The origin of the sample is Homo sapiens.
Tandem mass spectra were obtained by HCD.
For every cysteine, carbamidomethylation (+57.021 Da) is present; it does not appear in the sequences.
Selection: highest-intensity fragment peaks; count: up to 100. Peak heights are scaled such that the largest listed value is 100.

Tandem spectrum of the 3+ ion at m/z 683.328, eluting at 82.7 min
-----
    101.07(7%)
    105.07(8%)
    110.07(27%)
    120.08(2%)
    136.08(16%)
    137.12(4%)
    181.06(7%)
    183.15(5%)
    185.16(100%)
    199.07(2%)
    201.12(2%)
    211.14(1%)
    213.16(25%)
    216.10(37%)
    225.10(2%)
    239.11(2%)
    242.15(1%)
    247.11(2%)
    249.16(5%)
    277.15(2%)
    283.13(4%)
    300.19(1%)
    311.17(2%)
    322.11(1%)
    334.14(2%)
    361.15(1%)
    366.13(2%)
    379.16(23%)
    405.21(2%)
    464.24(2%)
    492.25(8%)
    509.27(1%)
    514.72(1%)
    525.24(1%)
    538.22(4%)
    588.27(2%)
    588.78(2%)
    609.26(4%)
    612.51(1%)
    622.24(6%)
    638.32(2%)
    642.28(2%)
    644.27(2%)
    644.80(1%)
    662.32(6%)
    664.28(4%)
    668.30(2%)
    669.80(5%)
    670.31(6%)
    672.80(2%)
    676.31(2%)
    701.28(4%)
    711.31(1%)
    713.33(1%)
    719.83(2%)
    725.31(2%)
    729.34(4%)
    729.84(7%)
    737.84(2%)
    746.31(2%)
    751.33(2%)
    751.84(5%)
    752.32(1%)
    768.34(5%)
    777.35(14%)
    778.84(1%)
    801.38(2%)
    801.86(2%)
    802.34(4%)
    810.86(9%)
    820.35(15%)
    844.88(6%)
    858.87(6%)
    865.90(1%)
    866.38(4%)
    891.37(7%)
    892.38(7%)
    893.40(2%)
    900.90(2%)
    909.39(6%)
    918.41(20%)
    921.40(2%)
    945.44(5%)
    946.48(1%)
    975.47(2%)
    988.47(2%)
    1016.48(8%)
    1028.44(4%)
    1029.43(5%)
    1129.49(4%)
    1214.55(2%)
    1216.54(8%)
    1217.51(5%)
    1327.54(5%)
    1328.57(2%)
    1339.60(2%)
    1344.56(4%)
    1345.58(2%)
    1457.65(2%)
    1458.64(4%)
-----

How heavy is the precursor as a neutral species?
2046.962 Da. Working: subtract the proton mass 1.00728 from the m/z, then multiply by 3.

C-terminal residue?
Threonine (T).

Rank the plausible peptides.
VISQYLQSTHAPTHSDYT
Confidence: high, 99%

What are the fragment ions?
101.07 (imm(Q)), 110.07 (imm(H)), 136.08 (imm(Y)), 185.16 (a2), 201.12 (internal IS), 213.16 (b2), 216.10 (internal SQ), 225.10 (internal HS), 239.11 (internal TH), 242.15 (internal LQ), 249.16 (internal YL-CO), 277.15 (internal YL), 283.13 (y2), 300.19 (b3), 361.15 (internal SQY-H2O), 366.13 (internal SDY), 379.16 (internal SQY), 405.21 (internal QYL), 492.25 (internal ISQY), 514.72 (y9++), 538.22 (internal PTHSD), 622.24 (y5), 664.28 (y12-NH3++), 672.80 (y12++), 729.34 (y13++), 729.84 (y13++ iso1), 801.86 (y14-H2O++), 802.34 (y7-H2O), 810.86 (y14++), 820.35 (y7), 865.90 (y15-H2O++), 866.38 (y15-NH3++), 891.37 (y8), 892.38 (y8 iso1), 909.39 (y16-H2O++), 918.41 (y16++), 1028.44 (y9), 1029.43 (y9 iso1), 1129.49 (y10), 1216.54 (y11), 1327.54 (y12-NH3), 1344.56 (y12), 1457.65 (y13)

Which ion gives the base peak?
The ion a2 gives the peak at m/z 185.16; it corresponds to the first 2 residues (VI), charge 1+, minus CO.

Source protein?
Poly [ADP-ribose] polymerase 2 (PARP2, Q9UGN5), residues 381 to 398.

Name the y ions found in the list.
y2, y5, y7, y8, y9, y10, y11, y12, y13, y14 and y16.